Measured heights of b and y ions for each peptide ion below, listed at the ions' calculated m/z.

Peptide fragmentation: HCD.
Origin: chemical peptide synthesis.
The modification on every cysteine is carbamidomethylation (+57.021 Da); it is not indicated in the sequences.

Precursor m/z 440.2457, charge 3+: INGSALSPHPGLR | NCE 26
175.119 → 6 y(1)
221.642 → 2 y(4)++
228.134 → 22 b(2)
285.156 → 4 b(3)
288.203 → 1 y(2)
290.172 → 20 y(5)++
338.698 → 33 y(6)++
345.224 → 4 y(3)
372.188 → 1 b(4)
382.214 → 29 y(7)++
438.756 → 16 y(8)++
442.277 → 72 y(4)
443.225 → 2 b(5)
474.275 → 26 y(9)++
517.791 → 14 y(10)++
546.301 → 46 y(11)++
579.336 → 11 y(5)
603.323 → 36 y(12)++
676.389 → 100 y(6)
763.421 → 64 y(7)
876.505 → 17 y(8)
947.542 → 8 y(9)
1031.527 → 1 b(11)
1034.574 → 2 y(10)

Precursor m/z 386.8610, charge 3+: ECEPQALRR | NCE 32
175.119 → 21 y(1)
258.174 → 6 y(4)++
290.081 → 4 b(2)
322.204 → 8 y(5)++
370.730 → 100 y(6)++
435.251 → 27 y(7)++
515.267 → 11 y(8)++

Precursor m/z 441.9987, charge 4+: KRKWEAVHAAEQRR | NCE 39
143.105 → 1 b(2)++
166.114 → 1 y(2)++
175.119 → 37 y(1)
230.143 → 38 y(3)++
285.203 → 7 b(2)
289.823 → 42 y(7)+++
294.664 → 2 y(4)++
300.192 → 4 b(4)++
322.846 → 3 y(8)+++
330.183 → 13 y(5)++
331.220 → 1 y(2)
345.866 → 2 b(8)+++
346.525 → 1 y(9)+++
364.714 → 6 b(5)++
365.701 → 64 y(6)++
400.232 → 14 b(6)++
413.298 → 5 b(3)
434.231 → 100 y(7)++
449.767 → 6 b(7)++
459.279 → 6 y(3)
483.765 → 26 y(8)++
518.296 → 7 b(8)++
519.284 → 32 y(9)++
546.297 → 4 y(13)+++
553.815 → 3 b(9)++
583.805 → 12 y(10)++
588.321 → 2 y(4)
589.333 → 2 b(10)++
653.854 → 1 b(11)++
659.358 → 7 y(5)
676.845 → 4 y(11)++
728.420 → 9 b(5)
730.395 → 9 y(6)
740.892 → 1 y(12)++
799.457 → 9 b(6)
867.454 → 1 y(7)
898.526 → 5 b(7)

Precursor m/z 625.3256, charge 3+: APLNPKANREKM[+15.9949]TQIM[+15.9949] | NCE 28
166.053 → 91 y(1)
169.097 → 38 b(2)
279.137 → 40 y(2)
282.181 → 17 b(3)
396.224 → 42 b(4)
407.196 → 2 y(3)
481.780 → 2 b(9)++
546.301 → 4 b(10)++
610.349 → 8 b(11)++
627.302 → 5 y(10)++
683.867 → 6 b(12)++
691.350 → 4 y(11)++
734.390 → 7 b(13)++
739.876 → 100 y(12)++
796.898 → 50 y(13)++
798.420 → 54 b(14)++
853.440 → 47 y(14)++
854.962 → 78 b(15)++
901.966 → 8 y(15)++

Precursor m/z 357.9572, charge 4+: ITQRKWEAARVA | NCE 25
215.139 → 1 b(2)
244.153 → 1 y(5)++
345.224 → 1 y(3)
362.877 → 1 y(9)+++
401.714 → 1 y(7)++
405.563 → 4 y(10)+++
414.235 → 1 b(10)+++
416.262 → 5 y(4)
439.246 → 100 y(11)+++
471.761 → 1 b(7)++
487.299 → 8 y(5)
507.280 → 1 b(8)++
543.812 → 2 y(9)++
607.841 → 2 y(10)++
616.341 → 4 y(6)
802.421 → 1 y(7)

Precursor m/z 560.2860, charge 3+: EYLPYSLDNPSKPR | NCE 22
175.119 → 1 y(1)
272.172 → 1 y(2)
292.679 → 1 y(5)++
293.113 → 13 b(2)
349.701 → 1 y(6)++
400.267 → 1 y(3)
406.197 → 3 b(3)
407.214 → 2 y(7)++
463.756 → 2 y(8)++
487.299 → 1 y(4)
503.250 → 1 b(4)
507.272 → 9 y(9)++
584.352 → 1 y(5)
588.804 → 8 y(10)++
637.330 → 100 y(11)++
693.872 → 13 y(12)++
698.394 → 1 y(6)
753.345 → 1 b(6)
775.404 → 1 y(13)++
813.421 → 1 y(7)
926.505 → 1 y(8)
1013.537 → 1 y(9)
1176.601 → 1 y(10)

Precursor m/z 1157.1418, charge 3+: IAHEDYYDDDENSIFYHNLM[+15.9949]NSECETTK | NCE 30
147.113 → 17 y(1)
248.160 → 16 y(2)
322.187 → 100 b(3)
349.208 → 16 y(3)
451.230 → 41 b(4)
478.251 → 16 y(4)
566.257 → 33 b(5)
638.281 → 16 y(5)
729.320 → 41 b(6)
740.314 → 44 y(12)++
784.295 → 13 b(13)++
854.356 → 13 y(7)
892.384 → 15 b(7)
895.380 → 11 y(14)++
968.399 → 30 y(8)
1121.453 → 12 b(18)++
1228.518 → 12 y(10)
1342.561 → 17 y(11)
1479.620 → 15 y(12)
1510.098 → 10 y(24)++

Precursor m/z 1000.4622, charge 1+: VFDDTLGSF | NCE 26
166.086 → 4 y(1)
247.144 → 13 b(2)
253.118 → 10 y(2)
310.140 → 9 y(3)
362.171 → 21 b(3)
423.224 → 21 y(4)
477.198 → 44 b(4)
524.271 → 19 y(5)
578.246 → 100 b(5)
639.298 → 7 y(6)
691.330 → 98 b(6)
748.351 → 53 b(7)
754.325 → 9 y(7)
835.383 → 47 b(8)
901.394 → 4 y(8)

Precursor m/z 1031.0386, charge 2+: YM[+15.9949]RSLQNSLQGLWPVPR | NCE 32
175.119 → 48 y(1)
272.172 → 89 y(2)
371.240 → 9 y(3)
468.293 → 100 y(4)
654.372 → 54 y(5)
824.478 → 33 y(7)
875.989 → 29 y(15)++
952.536 → 30 y(8)
996.457 → 9 b(8)
1065.620 → 21 y(9)
1152.652 → 32 y(10)
1266.695 → 39 y(11)
1394.754 → 34 y(12)
1407.705 → 13 b(12)
1507.838 → 11 y(13)
1593.784 → 11 b(13)
1594.870 → 45 y(14)

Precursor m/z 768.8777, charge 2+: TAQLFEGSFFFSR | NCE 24
173.092 → 11 b(2)
175.119 → 4 y(1)
262.151 → 12 y(2)
301.151 → 58 b(3)
409.219 → 16 y(3)
414.235 → 37 b(4)
488.730 → 1 y(8)++
556.288 → 15 y(4)
561.303 → 18 b(5)
618.806 → 1 y(10)++
682.835 → 29 y(11)++
690.346 → 14 b(6)
703.356 → 13 y(5)
718.354 → 1 y(12)++
747.367 → 4 b(7)
790.388 → 15 y(6)
834.399 → 3 b(8)
847.410 → 72 y(7)
976.452 → 74 y(8)
981.468 → 2 b(9)
1123.521 → 100 y(9)
1128.536 → 3 b(10)
1236.605 → 46 y(10)
1275.604 → 1 b(11)
1362.636 → 1 b(12)
1364.663 → 5 y(11)

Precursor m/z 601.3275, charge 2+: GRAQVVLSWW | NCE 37
205.097 → 59 y(1)
391.176 → 13 y(2)
413.226 → 11 b(4)
512.294 → 33 b(5)
611.362 → 68 b(6)
724.446 → 56 b(7)
811.478 → 100 b(8)
997.558 → 37 b(9)

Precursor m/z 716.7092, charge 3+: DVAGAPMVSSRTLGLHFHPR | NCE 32
215.103 → 20 b(2)
272.172 → 5 y(2)
286.140 → 6 b(3)
343.161 → 14 b(4)
414.198 → 6 b(5)
693.358 → 4 y(5)
704.384 → 9 y(12)++
753.918 → 7 y(13)++
819.438 → 8 y(14)++
867.965 → 100 y(15)++
903.483 → 6 y(16)++
931.994 → 30 y(17)++
967.513 → 56 y(18)++